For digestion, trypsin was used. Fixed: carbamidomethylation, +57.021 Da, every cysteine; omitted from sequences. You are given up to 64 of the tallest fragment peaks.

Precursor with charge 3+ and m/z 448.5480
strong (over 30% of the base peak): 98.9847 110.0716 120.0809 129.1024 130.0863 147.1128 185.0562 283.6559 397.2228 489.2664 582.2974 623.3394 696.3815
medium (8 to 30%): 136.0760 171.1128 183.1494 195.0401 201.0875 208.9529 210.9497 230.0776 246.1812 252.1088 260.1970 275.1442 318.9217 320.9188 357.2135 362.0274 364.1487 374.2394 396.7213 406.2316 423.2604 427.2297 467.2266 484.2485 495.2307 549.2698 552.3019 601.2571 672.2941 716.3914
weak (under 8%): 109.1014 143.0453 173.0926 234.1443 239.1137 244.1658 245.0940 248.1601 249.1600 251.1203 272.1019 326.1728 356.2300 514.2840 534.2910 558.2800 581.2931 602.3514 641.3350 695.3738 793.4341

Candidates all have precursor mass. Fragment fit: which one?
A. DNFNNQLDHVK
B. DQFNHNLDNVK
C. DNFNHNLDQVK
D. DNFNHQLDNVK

Answer: C
A count of matched b and y ions gives 5 for A, 2 for B, 9 for C and 6 for D.

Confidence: high
Explained peaks:
* 110.0716 = imm. H
* 120.0809 = imm. F
* 129.1024 = y1-H2O
* 130.0863 = y1-NH3
* 147.1128 = y1
* 230.0776 = b2
* 246.1812 = y2
* 356.2300 = y3-H2O
* 357.2135 = y3-NH3
* 374.2394 = y3
* 427.2297 = y7²⁺
* 484.2485 = y8²⁺
* 489.2664 = y4
* 549.2698 = y9-NH3²⁺
* 602.3514 = y5
* 716.3914 = y6